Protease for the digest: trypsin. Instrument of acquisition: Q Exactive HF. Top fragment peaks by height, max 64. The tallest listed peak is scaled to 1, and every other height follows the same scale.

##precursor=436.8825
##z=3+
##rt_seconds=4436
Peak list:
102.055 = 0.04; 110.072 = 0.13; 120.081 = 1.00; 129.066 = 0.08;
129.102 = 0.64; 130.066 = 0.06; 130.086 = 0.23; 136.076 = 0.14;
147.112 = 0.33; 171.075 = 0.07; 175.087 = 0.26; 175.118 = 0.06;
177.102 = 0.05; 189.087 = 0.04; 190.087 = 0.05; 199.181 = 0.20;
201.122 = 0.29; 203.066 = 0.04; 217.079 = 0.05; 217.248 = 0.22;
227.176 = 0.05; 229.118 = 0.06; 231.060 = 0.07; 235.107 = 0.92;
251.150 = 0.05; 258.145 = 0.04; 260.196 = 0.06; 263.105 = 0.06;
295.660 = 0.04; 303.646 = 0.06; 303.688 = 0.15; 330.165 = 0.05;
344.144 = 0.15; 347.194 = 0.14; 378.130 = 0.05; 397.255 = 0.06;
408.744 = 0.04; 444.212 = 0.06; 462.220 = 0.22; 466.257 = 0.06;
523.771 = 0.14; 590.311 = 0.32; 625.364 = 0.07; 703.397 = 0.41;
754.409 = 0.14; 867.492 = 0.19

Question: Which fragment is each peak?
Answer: 147.112 [y1+ +K] | 347.194 [y3+ +AE] | 462.220 [y4+ +D] | 590.311 [y5+ +K] | 295.660 [y5++] | 703.397 [y6+ +I] | 408.744 [y7++ +I] | 466.257 [y8++ +D] | 523.771 [y9++ +D] | 263.105 [b2+ +DF] | 378.130 [b3+ +D] | 129.102 [y1-H2O+] | 130.086 [y1-NH3+] | 258.145 [y2-H2O+] | 130.066 [y2-NH3++] | 330.165 [y3-NH3+] | 444.212 [y4-H2O+] | 235.107 [a2+] | 199.181 [int II-CO] | 201.122 [int DI-CO] | 203.066 [int DD-CO] | 227.176 [int II] | 229.118 [int DI] | 231.060 [int DD] | 344.144 [int DDI] | 102.055 [Imm-E] | 120.081 [Imm-F]

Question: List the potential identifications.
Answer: DFDDIIKDAEK
ID confidence: 99%
Other contenders: none close